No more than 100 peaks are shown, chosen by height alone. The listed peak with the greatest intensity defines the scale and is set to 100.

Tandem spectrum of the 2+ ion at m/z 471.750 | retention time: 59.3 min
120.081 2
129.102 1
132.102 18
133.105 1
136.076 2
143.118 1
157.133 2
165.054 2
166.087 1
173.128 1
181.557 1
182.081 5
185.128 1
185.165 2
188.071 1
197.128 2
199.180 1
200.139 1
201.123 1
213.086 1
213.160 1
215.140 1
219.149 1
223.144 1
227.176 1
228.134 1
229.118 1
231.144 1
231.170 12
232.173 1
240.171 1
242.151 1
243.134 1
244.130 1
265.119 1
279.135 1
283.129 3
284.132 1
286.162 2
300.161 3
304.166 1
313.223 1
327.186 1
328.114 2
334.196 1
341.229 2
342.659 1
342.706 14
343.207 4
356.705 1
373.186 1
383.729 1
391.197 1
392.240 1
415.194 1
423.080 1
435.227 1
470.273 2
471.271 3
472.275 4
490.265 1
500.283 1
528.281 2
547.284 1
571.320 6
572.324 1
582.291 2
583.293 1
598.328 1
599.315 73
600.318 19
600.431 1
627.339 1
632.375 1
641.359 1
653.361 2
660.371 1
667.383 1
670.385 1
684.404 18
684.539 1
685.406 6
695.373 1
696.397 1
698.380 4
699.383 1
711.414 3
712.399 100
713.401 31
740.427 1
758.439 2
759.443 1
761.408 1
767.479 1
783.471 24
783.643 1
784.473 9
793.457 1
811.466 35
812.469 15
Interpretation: not identified
Observed mass: 941.485 Da

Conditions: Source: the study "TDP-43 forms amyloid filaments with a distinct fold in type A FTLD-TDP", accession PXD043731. The sample derives from Homo sapiens. enzyme=chymotrypsin. Fragment spectra were generated by HCD and measured on Orbitrap Eclipse.